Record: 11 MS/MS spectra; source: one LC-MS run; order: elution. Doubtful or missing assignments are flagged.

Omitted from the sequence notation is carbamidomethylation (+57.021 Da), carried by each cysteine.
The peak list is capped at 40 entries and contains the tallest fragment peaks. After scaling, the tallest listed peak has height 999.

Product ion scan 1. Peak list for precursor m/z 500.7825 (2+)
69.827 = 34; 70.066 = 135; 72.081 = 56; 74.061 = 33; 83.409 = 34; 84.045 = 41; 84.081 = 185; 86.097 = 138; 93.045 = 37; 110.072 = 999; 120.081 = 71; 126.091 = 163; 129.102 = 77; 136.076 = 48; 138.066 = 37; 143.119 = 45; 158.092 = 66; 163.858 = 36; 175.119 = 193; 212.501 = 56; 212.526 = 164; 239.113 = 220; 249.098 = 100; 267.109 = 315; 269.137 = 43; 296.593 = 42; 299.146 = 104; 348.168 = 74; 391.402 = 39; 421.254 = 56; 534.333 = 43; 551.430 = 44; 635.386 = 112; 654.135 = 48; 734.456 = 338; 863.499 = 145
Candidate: HEVTIFVR
Assignment confidence: 0.99
Could also be: none
Elemental formula: C46H73N13O12; Share of listed intensity explained: 69%; Protein: ATP-citrate synthase (ACLY, P53396); Protein positions: 371-378; Neutral mass: 999.550 Da; Residues the ladder does not order: F6-V7
Annotated peaks:
72.081	immonium V
74.061	immonium T
84.045	immonium E-H2O
86.097	immonium L/I
110.072	immonium H
120.081	immonium F
158.092	y1-NH3
175.119	y1
239.113	a2
249.098	b2-H2O
267.109	b2
348.168	b3-H2O
421.254	y3
534.333	y4
635.386	y5
734.456	y6
863.499	y7

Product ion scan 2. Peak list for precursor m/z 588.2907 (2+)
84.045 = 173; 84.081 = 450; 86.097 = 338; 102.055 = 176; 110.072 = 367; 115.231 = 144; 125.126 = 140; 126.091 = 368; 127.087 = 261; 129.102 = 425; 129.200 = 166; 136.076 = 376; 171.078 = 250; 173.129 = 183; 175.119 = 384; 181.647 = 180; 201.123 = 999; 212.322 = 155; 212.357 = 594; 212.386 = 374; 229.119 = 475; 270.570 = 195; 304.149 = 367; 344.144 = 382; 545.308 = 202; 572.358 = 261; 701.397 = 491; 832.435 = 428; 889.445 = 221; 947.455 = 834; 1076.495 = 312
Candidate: VEDMENK[Acetyl]IR
Assignment confidence: 0.99
Could also be: none
Elemental formula: C48H82N14O18S; Share of listed intensity explained: 53%; Protein: F-actin-capping protein subunit beta (CAPZB, P47756); Protein positions: 217-225; Neutral mass: 1174.567 Da; Residues the ladder does not order: N6-I8
Annotated peaks:
84.045	immonium E-H2O
86.097	immonium L/I
102.055	immonium E
126.091	immonium K(ac)-NH3
175.119	y1
201.123	a2
229.119	b2
344.144	b3
572.358	y4
701.397	y5
832.435	y6
947.455	y7
1076.495	y8

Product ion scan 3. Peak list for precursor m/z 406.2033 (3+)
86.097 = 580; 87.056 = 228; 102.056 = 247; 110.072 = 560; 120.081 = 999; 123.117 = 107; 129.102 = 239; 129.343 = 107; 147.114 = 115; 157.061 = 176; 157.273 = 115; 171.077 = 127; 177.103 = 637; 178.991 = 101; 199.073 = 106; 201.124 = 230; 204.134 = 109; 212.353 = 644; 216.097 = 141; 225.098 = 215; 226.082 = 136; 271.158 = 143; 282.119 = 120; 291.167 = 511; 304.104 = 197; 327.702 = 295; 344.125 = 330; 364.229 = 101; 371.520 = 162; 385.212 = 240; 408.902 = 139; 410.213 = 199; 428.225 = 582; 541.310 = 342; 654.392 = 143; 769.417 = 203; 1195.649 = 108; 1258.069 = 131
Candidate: NEGFDLLHSGK
Assignment confidence: 0.98
Could also be: none
Elemental formula: C53H81N15O18; Share of listed intensity explained: 64%; Neutral mass: 1215.588 Da; Residues the ladder does not order: N1-F4
Annotated peaks:
86.097	immonium L/I
87.056	a1
102.056	immonium E
110.072	immonium H
120.081	immonium F
129.102	y1-H2O
147.114	y1
204.134	y2
216.097	a2
225.098	HS internal
226.082	b2-H2O
271.158	y5²⁺
282.119	HSG internal
291.167	y3
327.702	y6²⁺
385.212	y7²⁺
410.213	y4-H2O
428.225	y4
541.310	y5
654.392	y6
769.417	y7

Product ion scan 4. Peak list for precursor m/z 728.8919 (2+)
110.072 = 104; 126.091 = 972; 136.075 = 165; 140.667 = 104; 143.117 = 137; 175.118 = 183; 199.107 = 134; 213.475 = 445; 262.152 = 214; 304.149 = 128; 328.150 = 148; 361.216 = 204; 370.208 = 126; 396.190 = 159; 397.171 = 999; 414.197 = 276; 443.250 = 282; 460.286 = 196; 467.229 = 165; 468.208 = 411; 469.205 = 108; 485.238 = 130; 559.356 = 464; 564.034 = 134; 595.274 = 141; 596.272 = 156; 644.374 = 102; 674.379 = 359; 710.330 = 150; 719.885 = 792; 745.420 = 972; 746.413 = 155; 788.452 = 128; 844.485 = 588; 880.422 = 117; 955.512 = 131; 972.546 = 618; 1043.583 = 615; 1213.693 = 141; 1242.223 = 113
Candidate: QDK[Acetyl]AQVADVVVSR
Assignment confidence: 0.99
Could also be: none
Elemental formula: C61H105N19O22; Share of listed intensity explained: 79%; Protein: Fatty acid synthase (FASN, P49327); Protein positions: 1070-1082; Neutral mass: 1455.769 Da; Residues the ladder does not order: Q1-D2
Annotated peaks:
126.091	immonium K(ac)-NH3
143.117	immonium K(ac)
175.118	y1
262.152	y2
361.216	y3
370.208	K[Acetyl]AQ internal
396.190	b3-H2O
397.171	b3-NH3
414.197	b3
460.286	y4
467.229	b4-H2O
468.208	b4-NH3
485.238	b4
559.356	y5
595.274	b5-H2O
596.272	b5-NH3
674.379	y6
719.885	prec-H2O²⁺
745.420	y7
844.485	y8
880.422	b8-H2O
955.512	y9-NH3
972.546	y9
1043.583	y10
1213.693	y11

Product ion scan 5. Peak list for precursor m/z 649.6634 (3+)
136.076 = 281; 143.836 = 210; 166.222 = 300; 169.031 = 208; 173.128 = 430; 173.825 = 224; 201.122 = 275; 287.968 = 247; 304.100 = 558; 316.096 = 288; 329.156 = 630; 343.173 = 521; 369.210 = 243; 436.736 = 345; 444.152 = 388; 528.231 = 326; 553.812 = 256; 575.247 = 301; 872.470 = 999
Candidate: EGM[Oxidation]QLISEK[Acetyl]PETEAVVK via the M+1 peak
Assignment confidence: 0.50
Could also be: other [0.50]
Neutral mass: 1945.968 Da (M+1 peak)
Annotated peaks:
173.128	y3²⁺
316.096	b3-H2O
436.736	y8²⁺
444.152	b4-H2O
528.231	PETEA internal
575.247	b5
872.470	y8

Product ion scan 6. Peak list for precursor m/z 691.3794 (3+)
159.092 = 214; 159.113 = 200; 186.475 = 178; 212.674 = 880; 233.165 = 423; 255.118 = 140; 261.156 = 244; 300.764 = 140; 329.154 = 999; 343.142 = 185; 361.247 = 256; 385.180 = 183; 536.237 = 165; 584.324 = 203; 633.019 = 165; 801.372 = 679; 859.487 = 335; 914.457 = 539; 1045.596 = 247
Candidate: AGMAKPNMIISVNGDVITIK
Assignment confidence: 0.90
Could also be: none
Elemental formula: C90H158N24O27S2; Share of listed intensity explained: 35%; Protein: Fatty acid-binding protein, adipocyte (FABP4, P15090); Protein positions: 34-53; Neutral mass: 2071.116 Da; Residues the ladder does not order: A1-M8, S11-V12, N13-I17, T18-K20
Annotated peaks:
343.142	PNM internal
361.247	y3
801.372	b8
859.487	y8
914.457	b9
1045.596	y10

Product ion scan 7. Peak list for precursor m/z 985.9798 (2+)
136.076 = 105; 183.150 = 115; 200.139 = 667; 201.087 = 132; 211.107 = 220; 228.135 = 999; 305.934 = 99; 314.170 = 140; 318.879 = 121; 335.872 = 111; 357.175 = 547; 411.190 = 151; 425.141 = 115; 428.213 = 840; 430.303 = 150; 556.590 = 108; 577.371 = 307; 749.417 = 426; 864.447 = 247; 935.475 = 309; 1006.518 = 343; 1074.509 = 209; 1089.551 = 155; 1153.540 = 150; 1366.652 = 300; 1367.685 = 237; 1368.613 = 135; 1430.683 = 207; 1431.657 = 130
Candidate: NLEAINYM[Oxidation]AADGDFK[Acetyl]IK
Assignment confidence: 0.95
Could also be: none
Elemental formula: C87H135N21O29S; Share of listed intensity explained: 80%; Protein: Galectin-1 (LGALS1, P09382); Protein positions: 114-130; Neutral mass: 1969.945 Da; Residues the ladder does not order: N1-L2, I5-Y7, G12-D13, K15-K17
Annotated peaks:
136.076	immonium Y
200.139	a2
201.087	EA internal
211.107	b2-NH3
228.135	b2
314.170	LEA internal
357.175	b3
411.190	b4-NH3
428.213	b4
430.303	y3
577.371	y4
749.417	y6
864.447	y7
935.475	y8
1006.518	y9
1089.551	y10-CH4SO
1153.540	y10
1366.652	y12-CH4SO

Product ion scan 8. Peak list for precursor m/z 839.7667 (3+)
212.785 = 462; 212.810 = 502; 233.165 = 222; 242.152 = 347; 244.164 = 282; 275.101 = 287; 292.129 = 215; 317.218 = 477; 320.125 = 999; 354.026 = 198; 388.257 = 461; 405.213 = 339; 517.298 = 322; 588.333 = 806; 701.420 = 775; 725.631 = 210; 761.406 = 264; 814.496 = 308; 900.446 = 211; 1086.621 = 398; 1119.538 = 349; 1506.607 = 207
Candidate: N[Deamidated]GFIQSLKDDPSQSANLLAEAK[Acetyl]K
Assignment confidence: 0.90
Could also be: none
Elemental formula: C109H177N29O39; Share of listed intensity explained: 63%; Protein: Immunoglobulin G-binding protein A (spa, P38507); Neutral mass: 2516.278 Da; Residues the ladder does not order: N1-F3, I4-D10, P11-Q13, S14-N16, K22-K23
Annotated peaks:
242.152	IQ internal
292.129	a3
317.218	y2
320.125	b3
388.257	y3
517.298	y4
588.333	y5
701.420	y6
814.496	y7
1086.621	y10
1119.538	b10

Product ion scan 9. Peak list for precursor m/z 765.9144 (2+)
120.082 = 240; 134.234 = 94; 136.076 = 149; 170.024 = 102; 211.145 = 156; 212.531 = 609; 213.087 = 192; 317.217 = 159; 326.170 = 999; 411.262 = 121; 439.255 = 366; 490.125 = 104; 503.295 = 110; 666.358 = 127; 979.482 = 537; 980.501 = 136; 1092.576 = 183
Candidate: DPLIIPTDYWK[Acetyl]K
Assignment confidence: 0.95
Could also be: none
Elemental formula: C74H111N15O20; Share of listed intensity explained: 68%; Protein: Xaa-Pro aminopeptidase 1 (XPNPEP1, Q9NQW7); Protein positions: 120-131; Neutral mass: 1529.814 Da; Residues the ladder does not order: D1-P2, P6-D8, K11-K12
Annotated peaks:
136.076	immonium Y
211.145	PL internal
213.087	b2
317.217	y2
326.170	b3
439.255	b4
503.295	y3
666.358	y4
979.482	y7
1092.576	y8

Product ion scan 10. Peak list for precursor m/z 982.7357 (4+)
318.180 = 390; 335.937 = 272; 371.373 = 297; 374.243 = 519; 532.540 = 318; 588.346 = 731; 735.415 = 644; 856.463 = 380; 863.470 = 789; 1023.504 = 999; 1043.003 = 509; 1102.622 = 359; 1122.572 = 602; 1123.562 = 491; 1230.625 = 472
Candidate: VAFYWEGNEPGETTQITYHQLLVQVCQFSNVLR via the M+1 peak
Assignment confidence: 0.60
Could also be: other [0.40]
Neutral mass: 3926.914 Da (M+1 peak)
Annotated peaks:
318.180	b3
588.346	y5
735.415	y6
863.470	y7
1023.504	y8
1122.572	y9

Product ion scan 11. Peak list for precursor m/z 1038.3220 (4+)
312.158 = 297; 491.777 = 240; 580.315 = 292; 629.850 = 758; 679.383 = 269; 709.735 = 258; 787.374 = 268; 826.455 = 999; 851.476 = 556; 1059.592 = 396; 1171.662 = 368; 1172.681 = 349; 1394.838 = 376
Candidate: YLPGHK[Acetyl]LPPNVVAVPDVVQAAEDADILIFVVPHQFIGK via the M+2 peak
Assignment confidence: 0.60
Could also be: other [0.40]
Neutral mass: 4149.259 Da (M+2 peak)
Annotated peaks:
580.315	b10²⁺
629.850	b11²⁺
679.383	b12²⁺
826.455	y7
851.476	b7
1171.662	y10

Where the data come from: Taxonomy: Homo sapiens. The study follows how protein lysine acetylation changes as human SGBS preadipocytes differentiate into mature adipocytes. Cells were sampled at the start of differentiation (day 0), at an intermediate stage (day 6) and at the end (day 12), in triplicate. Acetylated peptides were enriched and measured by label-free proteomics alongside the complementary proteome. Urea lysis, reduction/alkylation, tryptic digestion, acetyl-lysine peptide immunoaffinity enrichment (PTMScan); label-free nanoLC C18 170 min gradient, Q Exactive HF positive-mode DDA top 10. Recorded for this sample: strain: SGBS; material: differentiating adipocytes (cells); treatment: adipogenic differentiation; extract: acetyl-lysine immunoaffinity enriched peptides. Cleaved with trypsin. The data come from Q Exactive HF.